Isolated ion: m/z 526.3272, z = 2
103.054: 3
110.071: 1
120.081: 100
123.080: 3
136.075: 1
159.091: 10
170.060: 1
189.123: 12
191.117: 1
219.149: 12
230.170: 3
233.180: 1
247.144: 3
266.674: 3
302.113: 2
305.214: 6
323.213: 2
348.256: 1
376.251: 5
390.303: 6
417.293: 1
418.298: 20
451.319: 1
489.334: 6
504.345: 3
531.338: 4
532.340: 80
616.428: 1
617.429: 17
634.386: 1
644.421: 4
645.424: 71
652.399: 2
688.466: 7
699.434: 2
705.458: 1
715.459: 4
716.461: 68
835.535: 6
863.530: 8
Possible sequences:
* (tmtpro)-LNLAFVA - fairly confident, 90%
Mods: a TMTpro tag on the N-terminus
Chemical formula: C44[13C]7H83N9[15N]2O12
Precursor error: +0.0 ppm
Bonds covered: 5 of 6
Cleavage: one end was not made by the enzyme
Order not shown by the fragments: V6-A7
Fragment annotation:
120.081	imm F
189.123	y2
219.149	int(FV-CO)
247.144	int(FV)
305.214	cleaved tag
390.303	a1
418.298	b1
504.345	a2
532.340	b2
617.429	a3
645.424	b3
688.466	a4
699.434	b4-NH3
716.461	b4
835.535	a5
863.530	b5

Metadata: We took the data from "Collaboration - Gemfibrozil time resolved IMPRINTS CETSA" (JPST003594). Species of origin: Homo sapiens. Sample details: strain: PC3; fraction: 18. The digestion used trypsin. The measurements used Q Exactive as the mass spectrometer and HCD for fragmentation.